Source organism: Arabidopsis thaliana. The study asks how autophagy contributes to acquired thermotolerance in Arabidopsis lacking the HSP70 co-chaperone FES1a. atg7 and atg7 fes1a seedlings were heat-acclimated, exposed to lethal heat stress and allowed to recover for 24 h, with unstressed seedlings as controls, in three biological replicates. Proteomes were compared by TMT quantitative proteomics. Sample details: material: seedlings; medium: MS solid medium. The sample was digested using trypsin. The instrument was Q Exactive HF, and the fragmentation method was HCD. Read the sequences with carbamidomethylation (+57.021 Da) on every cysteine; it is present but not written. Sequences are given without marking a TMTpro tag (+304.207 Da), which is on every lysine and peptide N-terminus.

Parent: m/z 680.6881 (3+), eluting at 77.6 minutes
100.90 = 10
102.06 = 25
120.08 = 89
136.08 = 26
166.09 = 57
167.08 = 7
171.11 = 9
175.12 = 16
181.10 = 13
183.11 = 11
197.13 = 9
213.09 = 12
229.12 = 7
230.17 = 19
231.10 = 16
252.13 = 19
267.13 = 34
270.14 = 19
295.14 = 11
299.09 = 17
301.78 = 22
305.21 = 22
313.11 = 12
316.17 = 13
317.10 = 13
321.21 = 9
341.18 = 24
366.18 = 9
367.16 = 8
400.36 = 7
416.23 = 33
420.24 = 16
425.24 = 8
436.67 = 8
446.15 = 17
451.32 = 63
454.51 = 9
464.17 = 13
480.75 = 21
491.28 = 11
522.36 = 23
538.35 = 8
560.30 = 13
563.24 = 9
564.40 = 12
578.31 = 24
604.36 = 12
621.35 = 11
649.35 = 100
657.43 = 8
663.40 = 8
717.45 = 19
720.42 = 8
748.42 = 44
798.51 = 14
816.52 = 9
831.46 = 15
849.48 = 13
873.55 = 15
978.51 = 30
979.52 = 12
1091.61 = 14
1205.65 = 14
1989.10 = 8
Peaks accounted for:
- 102.06: immonium E
- 120.08: immonium F
- 166.09: y1+
- 252.13: internal-PTA-H2O
- 267.13: y2+
- 270.14: internal-PTA
- 305.21: whole tag
- 341.18: internal-PTAA
- 420.24: b1+
- 491.28: b2+
- 560.30: b3-H2O+
- 578.31: b3+
- 621.35: a4+
- 649.35: b4+
- 720.42: a5+
- 748.42: b5+
- 831.46: b6-H2O+
- 978.51: b7+
Proposed sequence: N(deam)ASAVTELNPTAAVETF - 99%
Monoisotopic mass: 2039.0384 Da; Source protein: 1-aminocyclopropane-1-carboxylate oxidase 2 (ACO2, Q41931); Organism: Arabidopsis thaliana